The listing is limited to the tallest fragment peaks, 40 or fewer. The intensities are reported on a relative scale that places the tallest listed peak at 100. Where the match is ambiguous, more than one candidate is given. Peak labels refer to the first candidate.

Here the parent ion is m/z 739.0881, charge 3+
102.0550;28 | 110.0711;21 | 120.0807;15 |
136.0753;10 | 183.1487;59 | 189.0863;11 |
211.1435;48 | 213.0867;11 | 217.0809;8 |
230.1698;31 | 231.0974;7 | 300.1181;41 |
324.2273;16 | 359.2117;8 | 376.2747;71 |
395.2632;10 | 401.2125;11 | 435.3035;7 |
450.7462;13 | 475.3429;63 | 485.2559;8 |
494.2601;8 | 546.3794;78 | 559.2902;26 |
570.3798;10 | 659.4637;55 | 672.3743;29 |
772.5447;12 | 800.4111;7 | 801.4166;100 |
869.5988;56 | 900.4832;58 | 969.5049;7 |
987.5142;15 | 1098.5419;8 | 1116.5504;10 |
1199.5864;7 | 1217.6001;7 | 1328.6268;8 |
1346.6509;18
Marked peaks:
ion	m/z
y1 +K(+229.16)	376.2747
y2 +V	475.3429
y3 +A	546.3794
y4 +L	659.4637
y5 +I	772.5447
y6 +P	869.5988
y6^2+	435.3035
b1 +(+229.16)-E	359.2117
b3 +AE	559.2902
b4 +L	672.3743
b5 +E	801.4166
b6 +V	900.4832
b7 +S	987.5142
b8 +E	1116.5504
b9 +T	1217.6001
b10 +E	1346.6509
b7-18	969.5049
b8-18	1098.5419
b9-18	1199.5864
b10-18	1328.6268
int(PI-28)	183.1487
int(SE-28)	189.0863
int(PI)	211.1435
int(ET-18)	213.0867
int(SE)	217.0809
int(ET)	231.0974
int(PIL)	324.2273
int(PILA)	395.2632
imm(E)	102.0550
whole tag	230.1698
Best candidate: (+229.16)-EAELEVSETEPILAVK(+229.16) [very strong]
Modified residues: a TMT 6/10/11-plex tag on the N-terminus and a TMT 6/10/11-plex tag on K16; Calculated mass: 2214.2401 Da; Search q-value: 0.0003; Protein match: Ubiquitin-like domain-containing protein (NEMVEDRAFT_v1g232050, A7RNI9); Order not fixed by the main ion series: A2-E3

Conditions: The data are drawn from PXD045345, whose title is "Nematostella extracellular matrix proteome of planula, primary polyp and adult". Species sampled: Nematostella vectensis. Conditions of this sample: material: decellularized mesoglea (extracellular matrix). The protein sample was treated with trypsin for digestion. The mass spectrometer used for acquisition was Q Exactive.